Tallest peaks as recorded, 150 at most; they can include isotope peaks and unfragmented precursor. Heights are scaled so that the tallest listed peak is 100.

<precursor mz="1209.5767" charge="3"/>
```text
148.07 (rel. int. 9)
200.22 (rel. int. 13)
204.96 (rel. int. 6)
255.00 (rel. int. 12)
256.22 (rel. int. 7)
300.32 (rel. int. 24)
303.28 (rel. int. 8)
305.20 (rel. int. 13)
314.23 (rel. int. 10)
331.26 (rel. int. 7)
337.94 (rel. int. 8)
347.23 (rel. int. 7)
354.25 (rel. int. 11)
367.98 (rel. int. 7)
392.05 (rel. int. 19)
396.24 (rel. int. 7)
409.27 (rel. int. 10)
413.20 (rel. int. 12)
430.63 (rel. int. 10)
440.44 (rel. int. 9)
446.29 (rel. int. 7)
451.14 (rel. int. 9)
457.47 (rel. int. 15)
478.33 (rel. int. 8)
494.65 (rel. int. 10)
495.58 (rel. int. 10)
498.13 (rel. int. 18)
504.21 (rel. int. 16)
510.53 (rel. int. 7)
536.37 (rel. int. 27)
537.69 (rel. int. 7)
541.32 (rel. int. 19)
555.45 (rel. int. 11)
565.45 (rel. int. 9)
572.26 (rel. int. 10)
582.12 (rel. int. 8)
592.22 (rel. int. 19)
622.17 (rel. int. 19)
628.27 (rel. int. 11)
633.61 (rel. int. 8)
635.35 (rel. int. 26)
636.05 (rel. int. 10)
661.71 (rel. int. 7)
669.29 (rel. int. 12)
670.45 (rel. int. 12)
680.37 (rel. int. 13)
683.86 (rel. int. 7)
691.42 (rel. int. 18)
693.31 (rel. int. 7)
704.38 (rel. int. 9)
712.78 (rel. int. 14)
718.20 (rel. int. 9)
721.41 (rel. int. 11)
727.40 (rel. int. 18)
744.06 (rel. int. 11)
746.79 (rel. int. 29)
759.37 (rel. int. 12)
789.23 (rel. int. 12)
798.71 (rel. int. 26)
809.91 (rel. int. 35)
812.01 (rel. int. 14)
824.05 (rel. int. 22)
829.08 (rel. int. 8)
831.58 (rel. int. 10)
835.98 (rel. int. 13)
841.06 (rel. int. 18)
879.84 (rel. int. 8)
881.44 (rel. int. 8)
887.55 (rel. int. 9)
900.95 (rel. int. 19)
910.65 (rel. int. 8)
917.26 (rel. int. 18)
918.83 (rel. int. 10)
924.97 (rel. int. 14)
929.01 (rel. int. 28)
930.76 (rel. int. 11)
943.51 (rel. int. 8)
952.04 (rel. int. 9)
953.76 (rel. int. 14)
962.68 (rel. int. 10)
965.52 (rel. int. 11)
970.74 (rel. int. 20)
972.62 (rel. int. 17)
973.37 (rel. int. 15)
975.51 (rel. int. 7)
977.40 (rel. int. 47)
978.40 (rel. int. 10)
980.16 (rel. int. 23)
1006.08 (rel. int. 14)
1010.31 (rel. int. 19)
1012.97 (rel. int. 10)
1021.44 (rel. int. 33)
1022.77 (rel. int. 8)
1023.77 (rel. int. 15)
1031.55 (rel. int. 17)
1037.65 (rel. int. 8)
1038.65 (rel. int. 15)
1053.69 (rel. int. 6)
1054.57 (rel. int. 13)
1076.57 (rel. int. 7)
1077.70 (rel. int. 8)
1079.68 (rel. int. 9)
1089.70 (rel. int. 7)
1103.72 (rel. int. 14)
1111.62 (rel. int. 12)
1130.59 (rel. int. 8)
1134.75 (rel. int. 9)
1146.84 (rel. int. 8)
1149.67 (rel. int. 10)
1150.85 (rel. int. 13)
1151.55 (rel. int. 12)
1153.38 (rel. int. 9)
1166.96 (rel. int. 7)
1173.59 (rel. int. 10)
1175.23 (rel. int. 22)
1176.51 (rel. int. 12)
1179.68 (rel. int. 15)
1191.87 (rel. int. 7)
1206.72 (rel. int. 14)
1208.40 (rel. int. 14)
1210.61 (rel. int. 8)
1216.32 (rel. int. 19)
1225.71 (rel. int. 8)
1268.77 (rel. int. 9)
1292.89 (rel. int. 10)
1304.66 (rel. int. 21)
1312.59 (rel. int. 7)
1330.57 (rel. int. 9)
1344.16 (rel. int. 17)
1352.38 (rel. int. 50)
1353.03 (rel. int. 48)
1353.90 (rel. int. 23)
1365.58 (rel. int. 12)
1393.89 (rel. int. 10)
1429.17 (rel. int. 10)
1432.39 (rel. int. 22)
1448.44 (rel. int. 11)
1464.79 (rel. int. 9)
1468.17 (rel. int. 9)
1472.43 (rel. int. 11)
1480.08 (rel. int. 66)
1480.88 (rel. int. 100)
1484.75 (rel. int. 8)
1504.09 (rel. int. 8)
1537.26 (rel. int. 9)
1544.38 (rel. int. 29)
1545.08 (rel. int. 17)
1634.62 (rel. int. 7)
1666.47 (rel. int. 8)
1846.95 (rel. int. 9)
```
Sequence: NLAGGQQPASPGTVGAM[Oxidation]NNVGAGQGVGN[Deamidated]KPGSDQTSSAK
Reliability: long shot
Next best: NLAGGQQPASPGTVGAM[Oxidation]NNVGAGQ[Deamidated]GVGNKPGSDQTSSAK (long shot); NLAGGQQPASPGTVGAM[Oxidation]N[Deamidated]NVGAGQGVGNKPGSDQTSSAK (long shot); NLAGGQQPASPGTVGAM[Oxidation]NNVGAGQGVGNKPGSDQ[Deamidated]TSSAK (long shot)
The doubt is over which residue is modified.
Observed mass: 3625.708 Da
Ions assigned for the first candidate: 305.20 y3; 392.05 y4; 977.40 y10; 809.91 y17²⁺; 1037.65 y22²⁺; 1146.84 y24²⁺; 1175.23 y25²⁺; 1352.38 y29²⁺; 1480.08 y32²⁺; 413.20 b5; 541.32 b6; 669.29 b7; 1021.44 b11; 1179.68 b13; 396.24 b5-NH3; 978.40 y10 iso1

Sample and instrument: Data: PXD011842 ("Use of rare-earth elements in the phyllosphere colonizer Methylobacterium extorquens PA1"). This sample is of Methylorubrum extorquens PA1 origin. Experimental condition: strain: PA1; material: bacterial cells; setting: in planta (Arabidopsis thaliana phyllosphere). Proteolytic enzyme: trypsin. How were the spectra acquired? On Orbitrap Fusion, using HCD. Fragment masses are of low resolution, good to about 0.5 m/z.